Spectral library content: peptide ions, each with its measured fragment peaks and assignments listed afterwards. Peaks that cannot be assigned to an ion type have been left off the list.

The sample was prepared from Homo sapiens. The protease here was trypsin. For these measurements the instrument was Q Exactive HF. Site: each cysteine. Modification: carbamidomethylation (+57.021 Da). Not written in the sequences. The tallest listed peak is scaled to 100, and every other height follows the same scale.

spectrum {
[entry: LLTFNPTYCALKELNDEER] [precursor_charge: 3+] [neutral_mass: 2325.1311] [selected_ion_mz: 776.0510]
ProductMz|Relative intensity|ion
120.081|20.00|F immonium
136.076|9.80|Y immonium
175.119|11.71|y1
199.180|93.16|a2
221.128|11.56|internal TF-28
227.175|25.61|b2
249.122|12.54|internal TF
363.165|14.65|internal TFN
433.199|13.04|y3
770.357|12.55|y12^2
869.414|100.00|y14^2
904.389|44.31|y7
926.432|22.90|y15^2
1032.490|41.24|y8
1376.667|12.70|y11
}
Estimated probability: 99%

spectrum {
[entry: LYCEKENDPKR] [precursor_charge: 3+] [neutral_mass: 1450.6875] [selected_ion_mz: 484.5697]
ProductMz|Relative intensity|ion
133.044|9.83|C(cam) immonium
136.076|87.74|Y immonium
175.119|37.18|y1
200.637|57.42|y3^2
226.155|3.46|internal PK
249.160|48.93|a2
258.148|2.10|y4^2
262.086|11.30|internal CE-28
277.155|3.16|b2
290.081|10.71|internal CE
303.215|11.98|y2
324.102|7.62|internal YC
370.689|2.31|y6-18^2
383.241|3.59|y3-17
400.267|100.00|y3
443.739|10.97|y7^2
446.876|4.08|y10^3
487.216|5.03|internal KEND
499.255|9.84|y8-18^2
508.263|3.87|y8^2
515.299|3.28|y4
579.278|3.64|y9-18^2
579.768|10.54|y9-17^2
588.278|39.65|y9^2
629.334|14.07|y5
669.808|17.14|y10^2
758.384|23.36|y6
886.482|19.26|y7
1015.515|7.38|y8
}
Estimated probability: 99%

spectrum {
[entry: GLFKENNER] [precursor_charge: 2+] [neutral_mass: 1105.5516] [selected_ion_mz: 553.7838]
ProductMz|Relative intensity|ion
120.081|100.00|F immonium
143.118|48.63|a2
171.113|11.15|b2
175.119|30.52|y1
276.168|14.64|internal FK
395.196|16.86|y6^2
468.731|29.71|y7^2
525.274|9.09|y8^2
532.244|18.46|y4
643.287|8.64|y5-18
661.289|70.31|y5
789.387|53.42|y6
936.450|41.43|y7
}
Estimated probability: 99%

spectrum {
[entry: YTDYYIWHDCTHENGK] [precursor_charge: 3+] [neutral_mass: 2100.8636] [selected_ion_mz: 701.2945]
ProductMz|Relative intensity|ion
110.072|5.56|H immonium
129.103|10.74|y1-18
136.076|100.00|Y immonium
147.113|3.99|y1
159.092|3.57|W immonium
204.135|3.00|y2
237.123|30.54|a2
247.106|2.95|b2-18
251.102|4.89|internal DY-28
265.118|10.17|b2
279.098|12.89|internal DY
299.139|3.20|internal YY-28
318.178|3.40|y3
327.135|2.99|internal YY
362.132|4.52|b3-18
380.144|11.45|b3
442.160|5.95|internal DYY
447.222|2.76|y4
549.226|11.32|y9^2
642.259|3.10|y10^2
780.338|2.90|y12^2
861.870|3.95|y13^2
960.372|6.03|y8
1080.401|2.92|y9-17
1097.428|10.32|y9
1283.515|5.41|y10
}
Estimated probability: 99%